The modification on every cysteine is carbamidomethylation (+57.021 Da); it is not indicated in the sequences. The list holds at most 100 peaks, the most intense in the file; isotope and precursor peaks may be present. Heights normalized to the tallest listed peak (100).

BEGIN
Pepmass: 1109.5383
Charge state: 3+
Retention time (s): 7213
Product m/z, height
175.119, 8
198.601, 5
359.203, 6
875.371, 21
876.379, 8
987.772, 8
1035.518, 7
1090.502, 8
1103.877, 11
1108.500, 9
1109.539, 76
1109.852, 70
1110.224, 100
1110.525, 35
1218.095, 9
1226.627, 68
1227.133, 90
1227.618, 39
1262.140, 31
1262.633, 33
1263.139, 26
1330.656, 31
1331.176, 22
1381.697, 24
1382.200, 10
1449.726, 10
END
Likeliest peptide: AAEYMTHAPLGSLNSVGGVATEINSVNYVSPR, carrying a sodium ion in place of a proton (+21.982 Da) at an undetermined site
Confidence in the match: tentative, 40%
Observed mass: 3325.593 Da
Peak assignments: 175.12 is y1 | 359.20 is y3 | 1035.52 is y9 | 1226.63 is y24++ | 1262.14 is y25++ | 1330.66 is y26++ | 875.37 is b8 | 1109.54 is p+++ | 876.38 is b8 isotope | 1227.13 is y24++ isotope | 1262.63 is y25++ isotope | 1263.14 is y25++ 2nd isotope

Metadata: Cleavage enzyme: trypsin. Measured on Q Exactive.